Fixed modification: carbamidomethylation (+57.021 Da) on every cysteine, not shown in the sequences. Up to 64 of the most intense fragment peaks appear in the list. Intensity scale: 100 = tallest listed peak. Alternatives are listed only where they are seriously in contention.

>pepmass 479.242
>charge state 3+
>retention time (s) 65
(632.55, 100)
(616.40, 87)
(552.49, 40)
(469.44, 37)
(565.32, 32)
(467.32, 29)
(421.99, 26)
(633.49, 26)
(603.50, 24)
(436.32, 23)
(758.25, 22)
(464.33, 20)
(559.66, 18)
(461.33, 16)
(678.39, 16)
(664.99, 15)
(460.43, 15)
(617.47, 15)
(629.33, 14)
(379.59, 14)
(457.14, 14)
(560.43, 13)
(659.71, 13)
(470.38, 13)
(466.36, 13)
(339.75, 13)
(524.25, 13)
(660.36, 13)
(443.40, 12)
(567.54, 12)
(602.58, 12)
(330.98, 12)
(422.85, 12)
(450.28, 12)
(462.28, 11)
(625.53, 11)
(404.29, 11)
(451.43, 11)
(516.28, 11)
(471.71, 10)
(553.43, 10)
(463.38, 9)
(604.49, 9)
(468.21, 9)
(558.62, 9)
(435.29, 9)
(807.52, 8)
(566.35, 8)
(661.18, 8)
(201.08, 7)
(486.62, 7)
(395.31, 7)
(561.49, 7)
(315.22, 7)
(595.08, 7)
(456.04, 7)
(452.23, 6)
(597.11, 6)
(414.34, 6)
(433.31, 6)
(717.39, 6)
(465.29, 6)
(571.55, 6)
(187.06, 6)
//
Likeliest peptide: DADTLLELTETSK [very strong, 99%]
PTMs: none | Elemental formula: C60H102N14O26 | Calculated mass: 1434.7090 Da | Share of listed intensity explained: 28%
Fragment assignments: b2 = 187.06, b6^2 = 315.22, y6^2 = 339.75, y7-H2O^2 = 395.31, y7^2 = 404.29, b8^2 = 436.32, y4 = 464.33, y4+i = 465.29, b5 = 516.28, y5 = 565.32, y5+i = 566.35, y11-H2O^2 = 616.40, y11^2 = 625.53, b6 = 629.33, y6 = 678.39, y7 = 807.52

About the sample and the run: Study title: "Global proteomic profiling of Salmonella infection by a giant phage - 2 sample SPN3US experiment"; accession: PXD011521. Digest: trypsin. The experiment used LTQ Orbitrap Velos as its mass spectrometer. The fragment scans are low resolution (about ±0.5 m/z).